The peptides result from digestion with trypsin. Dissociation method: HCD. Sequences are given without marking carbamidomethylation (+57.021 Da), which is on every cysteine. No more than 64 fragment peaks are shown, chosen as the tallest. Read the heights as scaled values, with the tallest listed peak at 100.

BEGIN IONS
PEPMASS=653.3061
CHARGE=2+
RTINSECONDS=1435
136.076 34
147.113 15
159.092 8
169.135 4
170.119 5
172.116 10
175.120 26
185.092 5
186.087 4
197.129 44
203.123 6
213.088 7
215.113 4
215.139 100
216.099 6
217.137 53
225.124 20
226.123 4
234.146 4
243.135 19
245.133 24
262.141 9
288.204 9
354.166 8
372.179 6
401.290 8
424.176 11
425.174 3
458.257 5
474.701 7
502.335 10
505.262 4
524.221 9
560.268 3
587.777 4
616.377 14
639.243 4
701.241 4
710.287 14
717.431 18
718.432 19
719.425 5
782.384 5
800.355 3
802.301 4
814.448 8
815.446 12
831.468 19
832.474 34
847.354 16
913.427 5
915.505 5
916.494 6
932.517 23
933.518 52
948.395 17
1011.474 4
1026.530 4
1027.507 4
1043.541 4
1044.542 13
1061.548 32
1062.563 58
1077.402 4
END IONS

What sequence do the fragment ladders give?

The 2+ precursor ion, m/z 653.3061, has neutral mass 1304.598 Da.

y ladder from the C-terminus, baseline water + proton = 19.018:
y1 147.113: +128.095 = K
y2 262.141: +115.028 = D
y4 524.221: +262.080 = tentatively D + F, or D + M(+15.99), or M + M, order unknown
y5 639.243: +115.022 = D
y6 710.287: +71.044 = A
y7 847.354: +137.067 = H
y8 948.395: +101.041 = T
From: last y ion; to: whole peptide (MH+); difference: 357.21 = residues left unassigned

b ions: N-terminus first, starting mass one proton (1.007):
b2 245.133: +244.126 = tentatively F + P, or L/I + M, order unknown
b 782.384: +537.251 = residues left unassigned
b 913.427: +131.043 = M
From: last b ion; to: whole peptide (MH+ - H2O); difference: 374.17 = residues left unassigned

b 245.133 plus y 948.395 differs from the neutral mass plus two protons by 113.08 = L/I
b 913.427 plus y 262.141 differs from the neutral mass plus two protons by 131.04 = M

Result: <244.126>LTHADMMDK, incomplete where a mass is shown. Any L could be I.

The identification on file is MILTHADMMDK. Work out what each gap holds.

244.126 Da is MI, whose residues add up to 244.125.
The peptide's calculated mass is 1304.593 Da.

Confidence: 99%
Fragment assignments: 147.113 -> y1, 262.141 -> y2, 524.221 -> y4, 639.243 -> y5, 710.287 -> y6, 847.354 -> y7, 424.176 -> y7(2+), 948.395 -> y8, 474.701 -> y8(2+), 587.777 -> y10(2+), 245.133 -> b2, 782.384 -> b7, 913.427 -> b8, 217.137 -> a2
Probably co-isolated: EIETNTNTLIR/2 at m/z 652.35, with 175.120 -> y1, 243.135 -> b2, 288.204 -> y2, 372.179 -> b3, 401.290 -> y3, 502.335 -> y4, 616.377 -> y5, 717.431 -> y6, 831.468 -> y7, 932.517 -> y8